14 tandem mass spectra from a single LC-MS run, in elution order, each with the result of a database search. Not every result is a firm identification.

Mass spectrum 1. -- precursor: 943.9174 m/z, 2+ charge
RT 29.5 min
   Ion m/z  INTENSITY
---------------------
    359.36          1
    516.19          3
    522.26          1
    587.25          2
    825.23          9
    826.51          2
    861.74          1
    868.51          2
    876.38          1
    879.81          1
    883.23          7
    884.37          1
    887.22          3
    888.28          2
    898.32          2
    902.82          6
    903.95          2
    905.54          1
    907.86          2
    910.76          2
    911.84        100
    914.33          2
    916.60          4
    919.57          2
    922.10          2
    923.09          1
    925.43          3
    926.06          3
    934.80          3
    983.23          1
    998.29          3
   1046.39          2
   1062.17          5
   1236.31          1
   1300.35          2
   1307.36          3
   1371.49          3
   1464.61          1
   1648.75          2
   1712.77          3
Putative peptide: (tmt)-EYTSDDM(ox)NVAPEDR
Assignment confidence: 90%
Assigned peaks:
  516.19 y4
  587.25 y5
  825.23 b5
  922.10 b6-H2O
  923.09 b6-H2O 13C
  934.80 p-H2O^2
  1062.17 y9
  1300.35 b9
  1371.49 b10
  1712.77 b13

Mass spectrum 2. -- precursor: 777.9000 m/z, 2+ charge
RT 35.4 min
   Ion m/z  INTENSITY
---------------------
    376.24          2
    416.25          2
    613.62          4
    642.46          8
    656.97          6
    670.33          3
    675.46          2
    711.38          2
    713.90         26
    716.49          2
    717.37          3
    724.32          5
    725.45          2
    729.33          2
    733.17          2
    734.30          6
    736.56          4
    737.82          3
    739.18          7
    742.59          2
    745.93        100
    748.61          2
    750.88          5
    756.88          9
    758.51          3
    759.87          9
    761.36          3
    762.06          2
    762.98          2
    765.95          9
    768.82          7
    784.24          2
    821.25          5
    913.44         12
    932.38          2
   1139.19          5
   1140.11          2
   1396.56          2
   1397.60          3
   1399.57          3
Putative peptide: (tmt)-M(ox)IEDSGPGM(ox)K(tmt)
Assignment confidence: 90%
Assigned peaks:
  376.24 y1
  768.82 p-H2O^2

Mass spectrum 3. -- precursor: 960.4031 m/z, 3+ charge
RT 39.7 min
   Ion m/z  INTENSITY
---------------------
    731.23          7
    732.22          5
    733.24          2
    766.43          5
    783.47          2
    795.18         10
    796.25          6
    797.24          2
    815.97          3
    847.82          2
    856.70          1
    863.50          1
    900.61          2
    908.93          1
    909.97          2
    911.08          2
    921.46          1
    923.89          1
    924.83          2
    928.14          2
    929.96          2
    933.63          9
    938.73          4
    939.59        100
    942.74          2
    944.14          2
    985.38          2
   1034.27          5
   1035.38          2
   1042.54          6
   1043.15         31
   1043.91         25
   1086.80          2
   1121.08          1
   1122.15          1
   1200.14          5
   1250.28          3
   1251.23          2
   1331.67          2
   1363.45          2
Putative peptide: (tmt)-NTVC(cam)QC(cam)EEGTFREEDSPEM(ox)C(cam)R
Assignment confidence: 90%
Assigned peaks:
  795.18 y6
  796.25 y6 13C
  1043.15 b15^2
  1086.80 b16^2

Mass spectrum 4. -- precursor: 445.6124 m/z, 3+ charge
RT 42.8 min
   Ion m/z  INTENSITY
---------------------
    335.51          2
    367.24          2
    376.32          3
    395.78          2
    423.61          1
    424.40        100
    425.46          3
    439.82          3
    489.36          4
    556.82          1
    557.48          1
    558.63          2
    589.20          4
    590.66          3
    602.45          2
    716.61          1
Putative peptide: (tmt)-RAM(ox)ELLK(tmt)
Assignment confidence: 55%
Other candidates: (tmt)-RAM(ox)EILK(tmt), 35%
Mass alone cannot separate the I and L versions.
Assigned peaks, assuming the first:
  376.32 y1
  489.36 y2

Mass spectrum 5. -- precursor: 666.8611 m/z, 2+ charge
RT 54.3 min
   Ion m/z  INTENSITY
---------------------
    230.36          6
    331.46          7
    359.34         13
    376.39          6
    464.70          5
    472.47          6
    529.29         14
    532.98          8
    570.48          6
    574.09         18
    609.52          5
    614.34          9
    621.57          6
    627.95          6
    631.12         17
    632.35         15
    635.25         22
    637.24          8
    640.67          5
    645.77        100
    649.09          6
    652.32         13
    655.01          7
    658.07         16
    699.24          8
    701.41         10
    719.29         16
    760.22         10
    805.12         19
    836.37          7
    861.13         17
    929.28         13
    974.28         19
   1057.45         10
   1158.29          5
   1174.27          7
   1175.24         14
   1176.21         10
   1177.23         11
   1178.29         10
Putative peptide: (tmt)-ELC(cam)SPLQTR
Assignment confidence: 99%
Assigned peaks:
  359.34 b1
  472.47 b2
  614.34 y5 or b3-H2O
  658.07 p-H2O^2
  701.41 y6
  719.29 b4
  861.13 y7
  929.28 b6
  974.28 y8
  1057.45 b7
  1158.29 b8

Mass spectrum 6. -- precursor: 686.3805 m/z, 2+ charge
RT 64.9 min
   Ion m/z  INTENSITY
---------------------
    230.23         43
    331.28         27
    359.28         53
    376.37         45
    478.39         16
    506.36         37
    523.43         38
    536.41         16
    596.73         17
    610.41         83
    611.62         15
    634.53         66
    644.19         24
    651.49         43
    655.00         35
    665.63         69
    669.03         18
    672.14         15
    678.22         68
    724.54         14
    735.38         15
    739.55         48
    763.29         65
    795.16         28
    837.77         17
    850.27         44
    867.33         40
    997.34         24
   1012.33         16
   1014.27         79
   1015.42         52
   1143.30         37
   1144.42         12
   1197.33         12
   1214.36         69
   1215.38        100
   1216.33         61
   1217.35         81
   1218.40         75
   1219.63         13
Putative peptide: (tmt)-MAYQIC(cam)K(tmt)
Assignment confidence: 90%
Assigned peaks:
  376.37 y1
  506.36 y6^2
  536.41 y2
  678.22 p-NH3^2

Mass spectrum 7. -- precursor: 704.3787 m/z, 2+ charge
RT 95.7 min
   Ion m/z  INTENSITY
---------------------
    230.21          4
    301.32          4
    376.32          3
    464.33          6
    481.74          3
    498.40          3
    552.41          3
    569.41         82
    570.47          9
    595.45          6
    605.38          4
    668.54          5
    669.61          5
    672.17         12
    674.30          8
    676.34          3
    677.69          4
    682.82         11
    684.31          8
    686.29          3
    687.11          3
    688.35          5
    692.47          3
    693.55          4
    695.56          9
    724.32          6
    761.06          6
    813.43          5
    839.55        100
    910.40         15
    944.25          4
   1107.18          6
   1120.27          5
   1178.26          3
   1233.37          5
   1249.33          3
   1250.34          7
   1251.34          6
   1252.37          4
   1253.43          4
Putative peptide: (tmt)-AYMEDAPLLR
Assignment confidence: 99%
Assigned peaks:
  301.32 b1
  464.33 b2
  498.40 y4
  552.41 y5-NH3
  569.41 y5
  570.47 y5 13C
  595.45 b3
  684.31 y6
  695.56 p-H2O^2
  724.32 b4
  813.43 y7
  839.55 b5
  910.40 b6

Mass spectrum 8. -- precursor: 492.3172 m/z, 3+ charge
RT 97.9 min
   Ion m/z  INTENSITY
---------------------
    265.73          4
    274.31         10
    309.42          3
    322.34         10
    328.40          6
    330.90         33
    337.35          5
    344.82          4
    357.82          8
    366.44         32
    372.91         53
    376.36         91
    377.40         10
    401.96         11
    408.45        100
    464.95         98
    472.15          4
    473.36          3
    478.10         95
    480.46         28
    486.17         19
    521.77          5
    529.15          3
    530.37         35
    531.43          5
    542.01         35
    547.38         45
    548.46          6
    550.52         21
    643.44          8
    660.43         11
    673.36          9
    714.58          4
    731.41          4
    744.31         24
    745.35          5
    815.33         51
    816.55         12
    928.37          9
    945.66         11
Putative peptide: (tmt)-LGFPSALALK(tmt)
Assignment confidence: 85%
Assigned peaks:
  274.31 b3^2
  337.35 y4^2
  366.44 b5^2
  372.91 y5^2
  376.36 y1
  377.40 y1 13C
  401.96 b6^2
  464.95 y7^2
  472.15 y2-NH3
  486.17 p-H2O^3
  547.38 b3
  548.46 b3 13C
  550.52 b9^2
  673.36 y4
  731.41 b5
  744.31 y5
  745.35 y5 13C
  928.37 y7

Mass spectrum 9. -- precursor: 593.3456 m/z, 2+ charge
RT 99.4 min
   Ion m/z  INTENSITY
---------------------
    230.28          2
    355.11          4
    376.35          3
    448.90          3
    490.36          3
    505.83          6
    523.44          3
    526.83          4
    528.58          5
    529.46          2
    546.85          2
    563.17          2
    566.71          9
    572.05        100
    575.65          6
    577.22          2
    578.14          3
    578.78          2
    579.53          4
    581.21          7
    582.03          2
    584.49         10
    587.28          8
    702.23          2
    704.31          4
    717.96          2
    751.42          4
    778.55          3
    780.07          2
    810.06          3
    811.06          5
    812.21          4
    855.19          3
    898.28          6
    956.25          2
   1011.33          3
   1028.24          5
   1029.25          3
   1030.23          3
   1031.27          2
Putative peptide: (tmt)-TYSIGFLR
Assignment confidence: 90%
Assigned peaks:
  563.17 b3-H2O
  581.21 b3
  582.03 b3 13C
  584.49 p-H2O^2
  587.28 y5-H2O
  751.42 b5
  898.28 b6
  1011.33 b7

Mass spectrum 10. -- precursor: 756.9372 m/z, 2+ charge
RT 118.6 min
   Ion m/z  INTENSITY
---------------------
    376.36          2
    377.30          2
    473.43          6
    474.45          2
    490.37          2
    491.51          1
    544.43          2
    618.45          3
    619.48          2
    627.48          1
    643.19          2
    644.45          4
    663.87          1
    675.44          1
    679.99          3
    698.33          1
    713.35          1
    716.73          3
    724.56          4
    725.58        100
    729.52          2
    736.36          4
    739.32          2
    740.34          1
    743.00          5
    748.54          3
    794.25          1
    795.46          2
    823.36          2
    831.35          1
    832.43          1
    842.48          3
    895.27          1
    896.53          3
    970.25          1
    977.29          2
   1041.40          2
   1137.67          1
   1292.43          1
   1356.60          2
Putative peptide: (tmt)-FLQGFM(ox)APK(tmt)
Assignment confidence: 90%
Assigned peaks:
  376.36 y1
  473.43 y2
  474.45 y2 13C
  490.37 b2
  544.43 y3
  618.45 b3
  675.44 b4
  1137.67 b8

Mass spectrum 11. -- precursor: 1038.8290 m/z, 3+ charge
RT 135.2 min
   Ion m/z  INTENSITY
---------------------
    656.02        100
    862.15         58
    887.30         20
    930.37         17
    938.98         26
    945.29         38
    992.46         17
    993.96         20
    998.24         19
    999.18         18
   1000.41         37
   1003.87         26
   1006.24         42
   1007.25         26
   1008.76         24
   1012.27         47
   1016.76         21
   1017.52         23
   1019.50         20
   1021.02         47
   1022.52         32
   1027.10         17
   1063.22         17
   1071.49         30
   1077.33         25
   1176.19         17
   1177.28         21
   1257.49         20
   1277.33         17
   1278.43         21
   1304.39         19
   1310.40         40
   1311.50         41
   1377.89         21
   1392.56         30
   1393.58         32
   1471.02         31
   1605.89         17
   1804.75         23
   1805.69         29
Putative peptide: (tmt)-DSEQSTDALTDPVTDPGPNPSDTAIWR
Assignment confidence: 90%
Assigned peaks:
  656.02 y12^2
  862.15 y16^2
  945.29 y8
  992.46 b7
  1017.52 y19-H2O^2
  1019.50 b18-H2O^2
  1063.22 b8
  1177.28 b21^2
  1277.33 b10 or y24^2
  1310.40 y12
  1377.89 b25^2
  1392.56 b11
  1393.58 b11 13C
  1471.02 b26^2
  1804.75 b15
  1805.69 b15 13C

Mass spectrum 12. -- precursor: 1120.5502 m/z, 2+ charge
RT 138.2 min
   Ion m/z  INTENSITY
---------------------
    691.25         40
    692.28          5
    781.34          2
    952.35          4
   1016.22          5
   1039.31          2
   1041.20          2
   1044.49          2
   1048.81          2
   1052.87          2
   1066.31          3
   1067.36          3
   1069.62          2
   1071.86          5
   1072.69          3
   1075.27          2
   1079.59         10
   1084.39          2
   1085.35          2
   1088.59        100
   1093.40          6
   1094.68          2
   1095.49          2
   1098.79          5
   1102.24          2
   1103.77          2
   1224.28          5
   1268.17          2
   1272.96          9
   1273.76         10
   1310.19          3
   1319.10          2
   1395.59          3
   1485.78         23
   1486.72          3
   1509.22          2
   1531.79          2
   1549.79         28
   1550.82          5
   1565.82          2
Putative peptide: (tmt)-GQM(ox)LGLGNPSFSDPFTGGGR
Assignment confidence: 60%
Assigned peaks:
  691.25 y7
  692.28 y7 13C
  1095.49 b9-H2O
  1395.59 y14
  1531.79 b13-H2O
  1549.79 b13
  1550.82 b13 13C
  1565.82 y16

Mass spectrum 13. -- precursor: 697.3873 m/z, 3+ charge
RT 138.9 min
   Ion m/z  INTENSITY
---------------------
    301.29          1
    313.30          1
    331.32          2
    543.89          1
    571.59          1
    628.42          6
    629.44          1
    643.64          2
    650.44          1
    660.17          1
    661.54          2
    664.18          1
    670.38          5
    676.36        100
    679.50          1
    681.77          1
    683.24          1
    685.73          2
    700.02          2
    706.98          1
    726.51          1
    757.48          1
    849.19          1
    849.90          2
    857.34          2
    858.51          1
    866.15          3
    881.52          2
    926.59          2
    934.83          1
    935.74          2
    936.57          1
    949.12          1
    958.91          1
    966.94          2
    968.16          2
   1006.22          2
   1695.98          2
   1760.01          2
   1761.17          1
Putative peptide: (tmt)-VM(ox)TDLGSGPITLLTDRR
Assignment confidence: 90%
Assigned peaks:
  331.32 y2
  643.64 y12^2
  700.02 y13^2
  1760.01 b15
  1761.17 b15 13C

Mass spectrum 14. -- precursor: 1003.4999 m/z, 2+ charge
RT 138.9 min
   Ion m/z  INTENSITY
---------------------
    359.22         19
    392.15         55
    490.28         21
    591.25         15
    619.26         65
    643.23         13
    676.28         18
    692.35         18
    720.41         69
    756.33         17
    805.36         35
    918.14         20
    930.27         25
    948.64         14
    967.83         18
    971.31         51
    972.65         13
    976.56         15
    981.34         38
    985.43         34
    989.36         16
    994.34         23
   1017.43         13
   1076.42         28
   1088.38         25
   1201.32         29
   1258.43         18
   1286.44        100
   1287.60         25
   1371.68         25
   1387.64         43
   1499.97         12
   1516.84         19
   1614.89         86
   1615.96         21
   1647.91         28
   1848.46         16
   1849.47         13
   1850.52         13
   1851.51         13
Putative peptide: (tmt)-EMETPLSALGIQDGC(cam)R
Assignment confidence: 99%
Assigned peaks:
  359.22 b1
  392.15 y3
  490.28 b2
  591.25 a3
  619.26 b3
  692.35 a4
  720.41 b4
  805.36 y7
  918.14 y8
  930.27 b6
  989.36 y9
  994.34 p-H2O^2
  1017.43 b7
  1076.42 y10
  1088.38 b8
  1258.43 b10
  1286.44 y12
  1287.60 y12 13C
  1371.68 b11
  1387.64 y13
  1499.97 b12
  1516.84 y14
  1614.89 b13
  1615.96 b13 13C
  1647.91 y15

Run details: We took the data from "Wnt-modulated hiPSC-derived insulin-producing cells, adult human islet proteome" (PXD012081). In terms of species, the sample is from Homo sapiens. Conditions of this sample: run type: fraction series; material: hiPSC-derived pancreatic endocrine cells and adult pancreatic islets (mixed in TMT pool); extract: basic pH reversed-phase peptide fraction. For digestion, trypsin was used. Measured on Orbitrap Fusion (CID). MS2 resolution: low (0.5 m/z tolerance).